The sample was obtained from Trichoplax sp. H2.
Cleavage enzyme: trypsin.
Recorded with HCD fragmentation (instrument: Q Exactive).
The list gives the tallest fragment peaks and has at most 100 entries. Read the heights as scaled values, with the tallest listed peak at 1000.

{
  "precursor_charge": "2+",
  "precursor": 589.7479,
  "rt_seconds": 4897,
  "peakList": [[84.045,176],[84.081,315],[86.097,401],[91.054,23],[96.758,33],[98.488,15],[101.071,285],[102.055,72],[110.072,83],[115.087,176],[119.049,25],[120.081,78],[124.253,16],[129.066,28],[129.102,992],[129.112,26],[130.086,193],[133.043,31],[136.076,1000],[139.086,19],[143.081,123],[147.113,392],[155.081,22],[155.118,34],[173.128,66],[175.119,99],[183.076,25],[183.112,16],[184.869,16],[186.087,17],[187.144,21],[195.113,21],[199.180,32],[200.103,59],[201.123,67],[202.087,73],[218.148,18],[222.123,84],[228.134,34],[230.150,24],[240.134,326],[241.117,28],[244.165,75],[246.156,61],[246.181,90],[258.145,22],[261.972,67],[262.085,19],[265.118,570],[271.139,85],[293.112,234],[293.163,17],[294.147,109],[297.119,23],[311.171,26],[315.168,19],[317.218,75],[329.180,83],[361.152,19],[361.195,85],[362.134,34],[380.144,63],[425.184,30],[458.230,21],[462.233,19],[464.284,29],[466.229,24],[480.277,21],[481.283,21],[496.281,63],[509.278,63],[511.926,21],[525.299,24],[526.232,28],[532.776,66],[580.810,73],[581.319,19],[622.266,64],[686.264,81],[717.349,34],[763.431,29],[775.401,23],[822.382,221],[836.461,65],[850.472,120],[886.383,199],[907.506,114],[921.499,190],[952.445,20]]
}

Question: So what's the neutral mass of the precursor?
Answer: 1177.481 Da, where the mass equals 2 times (m/z − 1.00728).

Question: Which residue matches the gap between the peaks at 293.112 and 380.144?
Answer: The gap comes to 87.032. The residue that fits is serine (S), residue mass 87.032.

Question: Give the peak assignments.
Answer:
imm(E-H2O): 84.045
imm(K-NH3): 84.081
imm(L/I): 86.097
imm(E): 102.055
y1-H2O: 129.102
y1-NH3: 130.086
imm(C(cam)): 133.043
imm(Y): 136.076
y1: 147.113
y2-CH4SO: 230.150
a2: 265.118
b2: 293.112
y2: 294.147
int SLC[Carbamidomethyl]: 361.152
b3-H2O: 362.134
b3: 380.144
y3: 425.184
y4-CH4SO: 462.233
y4: 526.232
y5-CH4SO: 622.266
y5: 686.264
y7-CH4SO: 822.382
y7: 886.383

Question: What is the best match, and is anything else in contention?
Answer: YESLC[Carbamidomethyl]TMM[Oxidation]K (fairly high)

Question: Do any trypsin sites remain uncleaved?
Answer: Missed cleavages: none.

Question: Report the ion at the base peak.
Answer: The peak at m/z 136.076 is imm(Y): the immonium ion of tyrosine.

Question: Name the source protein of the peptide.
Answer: Hsp90 (TRIADDRAFT_57068, B3S0J1, Trichoplax adhaerens), residues 560 to 568.